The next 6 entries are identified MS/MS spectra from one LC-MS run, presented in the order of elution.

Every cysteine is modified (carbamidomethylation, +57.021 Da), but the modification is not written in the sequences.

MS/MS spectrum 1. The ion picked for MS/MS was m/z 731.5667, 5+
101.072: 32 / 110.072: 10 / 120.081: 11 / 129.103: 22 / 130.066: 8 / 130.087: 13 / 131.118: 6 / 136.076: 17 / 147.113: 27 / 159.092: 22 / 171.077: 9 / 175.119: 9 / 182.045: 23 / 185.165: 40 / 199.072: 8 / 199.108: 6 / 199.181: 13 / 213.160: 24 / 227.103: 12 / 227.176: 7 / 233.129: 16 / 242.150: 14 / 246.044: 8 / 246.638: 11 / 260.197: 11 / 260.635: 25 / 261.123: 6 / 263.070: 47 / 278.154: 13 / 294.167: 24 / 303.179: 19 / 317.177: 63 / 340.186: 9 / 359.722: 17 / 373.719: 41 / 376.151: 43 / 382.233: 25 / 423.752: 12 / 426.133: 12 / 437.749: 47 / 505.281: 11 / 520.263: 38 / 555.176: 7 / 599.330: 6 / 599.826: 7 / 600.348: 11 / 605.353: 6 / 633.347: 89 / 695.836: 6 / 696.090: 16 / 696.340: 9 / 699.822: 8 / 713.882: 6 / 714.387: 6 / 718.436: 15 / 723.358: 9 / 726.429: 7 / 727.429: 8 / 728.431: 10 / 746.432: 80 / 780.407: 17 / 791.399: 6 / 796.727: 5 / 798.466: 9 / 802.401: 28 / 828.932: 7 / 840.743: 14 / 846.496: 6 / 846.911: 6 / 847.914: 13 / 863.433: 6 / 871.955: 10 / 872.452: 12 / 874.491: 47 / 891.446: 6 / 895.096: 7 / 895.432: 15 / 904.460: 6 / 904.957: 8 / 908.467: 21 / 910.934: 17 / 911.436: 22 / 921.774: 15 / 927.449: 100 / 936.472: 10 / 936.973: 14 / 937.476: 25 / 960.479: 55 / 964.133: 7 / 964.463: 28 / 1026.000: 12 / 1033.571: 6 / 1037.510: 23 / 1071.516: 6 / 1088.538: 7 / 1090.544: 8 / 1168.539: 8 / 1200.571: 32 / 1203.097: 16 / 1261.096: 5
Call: RHPELLQPYDPEKNELNLQNHQPSESNWLK
Est. probability: 0.99
Other possibilities: none close
Assigned peaks: 147.11 is y1; 260.20 is y2; 863.43 is y7; 960.48 is y8; 1088.54 is y9; 847.91 is y14++; 904.46 is y15++; 1026.00 is y17++; 1203.10 is y20++; 840.74 is y21+++; 895.10 is y22+++; 927.45 is y23+++; 294.17 is b2; 520.26 is b4; 260.64 is b4++; 633.35 is b5; 317.18 is b5++; 746.43 is b6; 373.72 is b6++; 874.49 is b7; 437.75 is b7++; 129.10 is y1-H2O; 130.09 is y1-NH3; 1071.52 is y9-NH3; 605.35 is a5; 718.44 is a6; 846.50 is a7; 199.11 is internal-PE-CO; 199.18 is internal-LL-CO; 227.10 is internal-PE; 227.18 is internal-LL; 233.13 is internal-PY-CO; 242.15 is internal-LQ; 261.12 is internal-PY; 340.19 is internal-PEL; 376.15 is internal-PYD; 101.07 is Imm-Q; 110.07 is Imm-H; 136.08 is Imm-Y; 159.09 is Imm-W; 895.43 is y22+++ 13C; 904.96 is y15++ 13C
Probably co-isolated: DM[Oxidation]YEQFQNIMK, charge 2, m/z 731.82; its peaks: 263.07 is b2; 278.15 is y2; 426.13 is b3; 505.28 is y4; 555.18 is b4; 780.41 is y6; 908.47 is y7; 1037.51 is y8; 1200.57 is y9

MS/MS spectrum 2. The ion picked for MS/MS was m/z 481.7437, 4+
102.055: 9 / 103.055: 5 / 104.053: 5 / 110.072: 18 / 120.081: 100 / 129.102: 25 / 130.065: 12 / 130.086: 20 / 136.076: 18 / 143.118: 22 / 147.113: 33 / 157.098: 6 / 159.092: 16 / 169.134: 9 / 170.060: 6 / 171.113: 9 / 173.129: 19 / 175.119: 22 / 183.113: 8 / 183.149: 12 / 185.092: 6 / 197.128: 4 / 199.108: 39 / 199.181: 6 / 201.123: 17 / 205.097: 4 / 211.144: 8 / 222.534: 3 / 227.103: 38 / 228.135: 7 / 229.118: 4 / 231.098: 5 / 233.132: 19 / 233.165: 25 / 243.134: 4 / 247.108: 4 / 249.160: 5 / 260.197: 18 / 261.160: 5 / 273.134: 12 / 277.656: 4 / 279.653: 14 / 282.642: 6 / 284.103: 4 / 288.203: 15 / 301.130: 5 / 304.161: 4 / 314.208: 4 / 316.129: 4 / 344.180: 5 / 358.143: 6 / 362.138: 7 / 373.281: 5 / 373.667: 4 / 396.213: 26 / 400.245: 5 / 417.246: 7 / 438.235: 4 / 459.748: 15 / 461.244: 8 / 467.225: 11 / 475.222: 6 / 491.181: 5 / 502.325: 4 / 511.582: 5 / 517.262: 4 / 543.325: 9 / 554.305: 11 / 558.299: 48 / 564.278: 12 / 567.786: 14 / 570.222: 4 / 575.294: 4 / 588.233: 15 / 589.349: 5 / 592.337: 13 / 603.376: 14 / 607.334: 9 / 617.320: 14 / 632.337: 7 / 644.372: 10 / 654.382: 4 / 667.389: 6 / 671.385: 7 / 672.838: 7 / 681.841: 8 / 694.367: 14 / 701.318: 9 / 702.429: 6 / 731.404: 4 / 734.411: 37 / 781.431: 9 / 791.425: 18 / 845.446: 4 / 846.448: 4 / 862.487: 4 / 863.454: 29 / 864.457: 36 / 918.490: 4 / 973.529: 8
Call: FLNWEVTDHNLHELR selected as M+1
Est. probability: 0.90
Other possibilities: none close
Assigned peaks: 175.12 is y1; 288.20 is y2; 417.25 is y3; 554.31 is y4; 277.66 is y4++; 667.39 is y5; 781.43 is y6; 918.49 is y7; 459.75 is y7++; 517.26 is y8++; 567.79 is y9++; 617.32 is y10++; 681.84 is y11++; 261.16 is b2; 672.84 is y11-H2O++; 233.17 is a2; 102.06 is Imm-E; 110.07 is Imm-H; 120.08 is Imm-F; 159.09 is Imm-W

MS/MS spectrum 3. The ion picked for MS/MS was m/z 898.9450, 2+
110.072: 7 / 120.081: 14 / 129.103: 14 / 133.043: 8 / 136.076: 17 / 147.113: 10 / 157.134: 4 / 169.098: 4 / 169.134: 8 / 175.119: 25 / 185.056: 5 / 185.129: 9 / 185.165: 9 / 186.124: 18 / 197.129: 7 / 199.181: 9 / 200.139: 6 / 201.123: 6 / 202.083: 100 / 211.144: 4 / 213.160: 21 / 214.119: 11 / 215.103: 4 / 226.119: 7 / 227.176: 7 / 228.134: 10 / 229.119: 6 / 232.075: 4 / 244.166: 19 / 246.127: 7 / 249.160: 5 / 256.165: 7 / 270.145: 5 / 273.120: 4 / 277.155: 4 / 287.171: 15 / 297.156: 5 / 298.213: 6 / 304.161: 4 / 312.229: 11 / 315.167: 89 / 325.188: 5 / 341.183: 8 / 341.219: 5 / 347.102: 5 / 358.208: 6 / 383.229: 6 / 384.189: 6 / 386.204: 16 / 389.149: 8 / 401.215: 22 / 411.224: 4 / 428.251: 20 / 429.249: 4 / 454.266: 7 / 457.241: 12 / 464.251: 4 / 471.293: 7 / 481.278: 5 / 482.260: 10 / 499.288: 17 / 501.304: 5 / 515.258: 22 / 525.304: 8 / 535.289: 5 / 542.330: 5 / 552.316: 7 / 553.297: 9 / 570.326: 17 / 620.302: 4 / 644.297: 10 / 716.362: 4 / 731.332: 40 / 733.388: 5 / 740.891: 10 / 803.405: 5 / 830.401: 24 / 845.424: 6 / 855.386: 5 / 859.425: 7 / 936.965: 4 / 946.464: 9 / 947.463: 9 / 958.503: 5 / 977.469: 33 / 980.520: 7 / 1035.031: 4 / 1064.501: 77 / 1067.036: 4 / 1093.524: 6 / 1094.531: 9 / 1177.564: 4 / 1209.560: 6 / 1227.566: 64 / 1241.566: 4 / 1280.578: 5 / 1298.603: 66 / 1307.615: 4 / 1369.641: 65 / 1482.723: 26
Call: SNILAAYSFVSENPER
Est. probability: 0.99
Other possibilities: none close
Assigned peaks: 175.12 is y1; 304.16 is y2; 401.22 is y3; 515.26 is y4; 644.30 is y5; 731.33 is y6; 830.40 is y7; 977.47 is y8; 1064.50 is y9; 1227.57 is y10; 1298.60 is y11; 1369.64 is y12; 1482.72 is y13; 202.08 is b2; 315.17 is b3; 428.25 is b4; 499.29 is b5; 570.33 is b6; 733.39 is b7; 384.19 is y3-NH3; 1209.56 is y10-H2O; 185.06 is b2-NH3; 297.16 is b3-H2O; 411.22 is b4-NH3; 481.28 is b5-H2O; 482.26 is b5-NH3; 552.32 is b6-H2O; 553.30 is b6-NH3; 716.36 is b7-NH3; 287.17 is a3; 471.29 is a5; 542.33 is a6; 157.13 is internal-LA-CO; 185.13 is internal-LA; 199.18 is internal-IL-CO; 200.14 is internal-NI-CO; 227.18 is internal-IL; 228.13 is internal-NI; 256.17 is internal-LAA; 298.21 is internal-ILA; 341.22 is internal-NIL; 120.08 is Imm-F; 136.08 is Imm-Y

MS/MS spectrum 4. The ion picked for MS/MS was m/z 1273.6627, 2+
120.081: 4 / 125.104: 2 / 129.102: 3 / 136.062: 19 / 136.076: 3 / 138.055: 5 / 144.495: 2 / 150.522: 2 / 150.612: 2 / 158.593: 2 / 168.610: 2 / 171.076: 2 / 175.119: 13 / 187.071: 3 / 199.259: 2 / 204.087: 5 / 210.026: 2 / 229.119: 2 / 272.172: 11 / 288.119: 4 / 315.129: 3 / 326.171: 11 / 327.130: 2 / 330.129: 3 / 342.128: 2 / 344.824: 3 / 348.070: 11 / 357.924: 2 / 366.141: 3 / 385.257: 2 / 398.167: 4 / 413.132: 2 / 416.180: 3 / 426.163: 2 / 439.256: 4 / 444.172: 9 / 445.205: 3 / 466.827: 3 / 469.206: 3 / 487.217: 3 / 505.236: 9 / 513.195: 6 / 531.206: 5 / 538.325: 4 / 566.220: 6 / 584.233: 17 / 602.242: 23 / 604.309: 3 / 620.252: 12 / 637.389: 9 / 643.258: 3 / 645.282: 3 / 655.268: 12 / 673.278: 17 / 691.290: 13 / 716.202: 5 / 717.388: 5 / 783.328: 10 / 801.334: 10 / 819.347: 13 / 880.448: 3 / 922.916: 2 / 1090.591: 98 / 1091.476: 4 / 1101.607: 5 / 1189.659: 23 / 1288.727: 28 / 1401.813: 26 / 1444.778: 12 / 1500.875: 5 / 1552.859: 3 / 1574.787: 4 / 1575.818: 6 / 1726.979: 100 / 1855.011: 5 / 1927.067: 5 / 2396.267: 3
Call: DATSSSAAQPEVIVVPLYLVNTDR selected as M+1
Est. probability: 0.90
Other possibilities: none close
Assigned peaks: 175.12 is y1; 505.24 is y4; 604.31 is y5; 717.39 is y6; 880.45 is y7; 1090.59 is y9; 1189.66 is y10; 1288.73 is y11; 1401.81 is y12; 1500.88 is y13; 1726.98 is y15; 1855.01 is y16; 187.07 is b2; 288.12 is b3; 620.25 is b7; 691.29 is b8; 819.35 is b9; 444.17 is b5-H2O; 531.21 is b6-H2O; 602.24 is b7-H2O; 673.28 is b8-H2O; 801.33 is b9-H2O; 229.12 is internal-EV; 326.17 is internal-PEV; 439.26 is internal-PEVI; 538.33 is internal-PEVIV; 637.39 is internal-PEVIVV; 136.08 is Imm-Y

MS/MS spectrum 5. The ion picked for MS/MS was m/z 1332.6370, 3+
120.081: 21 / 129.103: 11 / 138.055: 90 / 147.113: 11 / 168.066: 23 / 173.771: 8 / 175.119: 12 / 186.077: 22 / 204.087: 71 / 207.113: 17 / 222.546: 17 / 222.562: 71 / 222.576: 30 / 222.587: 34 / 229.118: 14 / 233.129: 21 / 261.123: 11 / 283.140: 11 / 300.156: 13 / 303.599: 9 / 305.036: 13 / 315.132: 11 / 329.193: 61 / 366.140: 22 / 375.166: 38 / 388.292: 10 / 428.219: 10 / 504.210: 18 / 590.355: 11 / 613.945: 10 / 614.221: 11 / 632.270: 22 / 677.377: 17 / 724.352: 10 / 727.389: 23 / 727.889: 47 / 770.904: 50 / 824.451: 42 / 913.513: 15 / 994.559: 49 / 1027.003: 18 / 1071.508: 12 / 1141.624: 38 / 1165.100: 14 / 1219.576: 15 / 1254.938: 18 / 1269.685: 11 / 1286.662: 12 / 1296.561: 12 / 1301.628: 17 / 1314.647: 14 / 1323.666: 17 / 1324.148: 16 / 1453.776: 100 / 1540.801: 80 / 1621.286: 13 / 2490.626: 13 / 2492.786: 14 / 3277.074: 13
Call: SFPYNEQSGGGEATELGQEATSTISPSGAFGLFSSDLKK selected as M+1
Est. probability: 0.90
Other possibilities: none close
Assigned peaks: 147.11 is y1; 388.29 is y3; 590.36 is y5; 677.38 is y6; 824.45 is y7; 994.56 is y9; 1141.62 is y10; 1269.69 is y12; 1453.78 is y14; 727.39 is y14++; 1540.80 is y15; 770.90 is y15++; 129.10 is y1-H2O; 207.11 is a2; 300.16 is internal-ELG; 315.13 is internal-GQE; 375.17 is internal-PYN; 504.21 is internal-PYNE; 632.27 is internal-PYNEQ; 120.08 is Imm-F; 727.89 is y14++ 13C

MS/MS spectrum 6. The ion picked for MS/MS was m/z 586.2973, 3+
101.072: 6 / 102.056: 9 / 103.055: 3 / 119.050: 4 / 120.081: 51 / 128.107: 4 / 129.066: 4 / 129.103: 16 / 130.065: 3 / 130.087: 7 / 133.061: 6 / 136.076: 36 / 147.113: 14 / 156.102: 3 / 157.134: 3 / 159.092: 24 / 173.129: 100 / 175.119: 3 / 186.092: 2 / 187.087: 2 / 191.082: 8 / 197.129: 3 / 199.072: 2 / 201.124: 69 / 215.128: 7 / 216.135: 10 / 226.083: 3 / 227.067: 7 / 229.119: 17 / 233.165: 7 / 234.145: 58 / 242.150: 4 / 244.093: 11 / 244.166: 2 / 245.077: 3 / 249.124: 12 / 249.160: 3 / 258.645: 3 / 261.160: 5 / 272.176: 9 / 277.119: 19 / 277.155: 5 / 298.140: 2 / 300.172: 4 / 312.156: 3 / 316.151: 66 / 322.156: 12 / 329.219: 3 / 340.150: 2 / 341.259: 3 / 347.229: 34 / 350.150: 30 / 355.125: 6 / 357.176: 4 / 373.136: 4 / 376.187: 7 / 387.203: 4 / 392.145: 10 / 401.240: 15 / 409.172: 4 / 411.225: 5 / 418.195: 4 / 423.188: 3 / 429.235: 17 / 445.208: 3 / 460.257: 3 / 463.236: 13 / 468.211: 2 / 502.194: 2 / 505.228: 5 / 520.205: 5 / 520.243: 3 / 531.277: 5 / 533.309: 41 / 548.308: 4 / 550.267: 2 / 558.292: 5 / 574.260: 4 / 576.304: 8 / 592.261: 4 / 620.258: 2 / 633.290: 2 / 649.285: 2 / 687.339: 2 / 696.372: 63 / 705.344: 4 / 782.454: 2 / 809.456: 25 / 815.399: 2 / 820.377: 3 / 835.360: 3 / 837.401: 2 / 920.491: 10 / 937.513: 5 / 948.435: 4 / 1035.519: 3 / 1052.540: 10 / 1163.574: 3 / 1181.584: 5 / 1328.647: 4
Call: SLDIFEDQLYWISK
Est. probability: 0.99
Other possibilities: none close
Assigned peaks: 147.11 is y1; 234.15 is y2; 347.23 is y3; 533.31 is y4; 696.37 is y5; 809.46 is y6; 937.51 is y7; 1052.54 is y8; 1181.58 is y9; 1328.65 is y10; 201.12 is b2; 316.15 is b3; 429.24 is b4; 576.30 is b5; 705.34 is b6; 820.38 is b7; 948.44 is b8; 129.10 is y1-H2O; 130.09 is y1-NH3; 216.14 is y2-H2O; 329.22 is y3-H2O; 258.65 is y4-NH3++; 920.49 is y7-NH3; 460.26 is y7-H2O++; 1035.52 is y8-NH3; 1163.57 is y9-H2O; 298.14 is b3-H2O; 411.23 is b4-H2O; 558.29 is b5-H2O; 687.34 is b6-H2O; 173.13 is a2; 401.24 is a4; 548.31 is a5; 227.07 is internal-ED-H2O; 229.12 is internal-LD; 233.17 is internal-IF-CO; 242.15 is internal-QL; 244.09 is internal-DQ; 245.08 is internal-ED; 249.12 is internal-FE-CO; 249.16 is internal-LY-CO; 261.16 is internal-IF; 272.18 is internal-WI-CO; 277.12 is internal-FE; 277.16 is internal-LY; 300.17 is internal-WI; 322.16 is internal-YW-CO; 350.15 is internal-YW; 355.13 is internal-EDQ-H2O; 357.18 is internal-DQL; 373.14 is internal-EDQ; 376.19 is internal-DIF; 387.20 is internal-WIS; 392.15 is internal-FED; 463.24 is internal-LYW; 505.23 is internal-DIFE; 520.21 is internal-FEDQ; 520.24 is internal-DQLY; 550.27 is internal-YWIS; 101.07 is Imm-Q; 102.06 is Imm-E; 120.08 is Imm-F; 136.08 is Imm-Y; 159.09 is Imm-W

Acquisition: The specimen is from Homo sapiens. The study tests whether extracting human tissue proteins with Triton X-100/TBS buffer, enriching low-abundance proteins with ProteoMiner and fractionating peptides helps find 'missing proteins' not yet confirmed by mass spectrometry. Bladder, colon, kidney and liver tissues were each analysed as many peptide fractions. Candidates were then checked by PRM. The sample: material: kidney tissue; method: LC-MS/MS, Q Exactive HF. Fragmentation: HCD.